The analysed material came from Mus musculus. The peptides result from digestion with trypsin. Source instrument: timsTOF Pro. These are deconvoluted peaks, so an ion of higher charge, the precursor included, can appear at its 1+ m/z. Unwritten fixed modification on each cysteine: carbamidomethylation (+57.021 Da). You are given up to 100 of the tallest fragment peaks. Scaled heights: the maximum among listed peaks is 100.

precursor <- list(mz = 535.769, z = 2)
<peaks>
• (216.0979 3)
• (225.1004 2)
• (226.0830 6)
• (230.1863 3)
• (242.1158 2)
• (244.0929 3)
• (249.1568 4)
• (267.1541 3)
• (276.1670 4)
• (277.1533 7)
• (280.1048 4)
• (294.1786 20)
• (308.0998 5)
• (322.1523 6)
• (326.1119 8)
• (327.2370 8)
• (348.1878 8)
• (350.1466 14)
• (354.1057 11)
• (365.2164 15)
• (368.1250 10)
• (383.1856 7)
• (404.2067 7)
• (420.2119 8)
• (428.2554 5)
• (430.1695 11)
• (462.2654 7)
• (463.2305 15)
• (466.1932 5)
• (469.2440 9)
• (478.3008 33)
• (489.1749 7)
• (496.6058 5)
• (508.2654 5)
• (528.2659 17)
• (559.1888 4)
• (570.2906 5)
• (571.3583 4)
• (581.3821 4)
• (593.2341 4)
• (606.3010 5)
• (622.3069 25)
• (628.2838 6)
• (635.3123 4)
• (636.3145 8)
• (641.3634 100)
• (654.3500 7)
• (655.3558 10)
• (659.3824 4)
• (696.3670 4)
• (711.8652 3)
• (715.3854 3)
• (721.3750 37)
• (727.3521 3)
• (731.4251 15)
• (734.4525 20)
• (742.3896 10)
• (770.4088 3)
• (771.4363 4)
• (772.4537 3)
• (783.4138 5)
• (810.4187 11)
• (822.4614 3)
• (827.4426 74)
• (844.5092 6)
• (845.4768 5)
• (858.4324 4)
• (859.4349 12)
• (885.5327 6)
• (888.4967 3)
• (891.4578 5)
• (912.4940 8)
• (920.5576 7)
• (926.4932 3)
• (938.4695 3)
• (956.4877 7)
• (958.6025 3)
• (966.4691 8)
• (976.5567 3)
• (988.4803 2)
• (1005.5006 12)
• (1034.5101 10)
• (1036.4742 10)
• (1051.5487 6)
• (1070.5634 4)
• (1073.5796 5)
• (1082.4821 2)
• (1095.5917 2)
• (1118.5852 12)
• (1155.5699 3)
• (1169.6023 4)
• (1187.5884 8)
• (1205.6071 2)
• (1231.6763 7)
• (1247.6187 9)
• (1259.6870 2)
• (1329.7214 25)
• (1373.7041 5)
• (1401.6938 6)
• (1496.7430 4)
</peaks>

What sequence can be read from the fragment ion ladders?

Neutral mass 1069.523 Da (precursor m/z 535.769, 2+).

The y series goes from the C-terminus, and its starting value is water plus a proton (19.018):
y2 294.1786: +275.1608 = a gap that could be F + K
y3 365.2164: +71.0378 = A
y4 478.3008: +113.0844 = L/I
y5 641.3634: +163.0626 = Y
y6 827.4426: +186.0792 = W
y7 956.4877: +129.0451 = E
Beyond the last y ion, up to the whole peptide (MH+): 114.04 = N

b series, read from the N-terminus, starting from a proton (1.007):
b2 244.0929: +243.0856 = a gap that could be D + Q, or E + N, or G + W
b3 430.1695: +186.0766 = W
b4 593.2341: +163.0646 = Y

These singly charged ions give only part of the sequence: NEWYLA<275.1608>. Leu and Ile weigh the same, so both are written L.

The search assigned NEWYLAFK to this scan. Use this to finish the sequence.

FK accounts for the 275.1608 gap (calc. 275.163).
Calculated mass 1069.523 Da; observed 1069.523 Da.

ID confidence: 99%
Peak assignments: y2+ +FK 294.18, y3+ +A 365.22, y4+ +L 478.30, y5+ +Y 641.36, y6+ +W 827.44, y7+ +E 956.49, b2+ +NE 244.09, b3+ +W 430.17, b4+ +Y 593.23, y2-NH3+ 277.15, y3-NH3+ 348.19, y6-NH3+ 810.42, y7-H2O+ 938.47, b2-H2O+ 226.08, a2+ 216.10, int(WYL) 463.23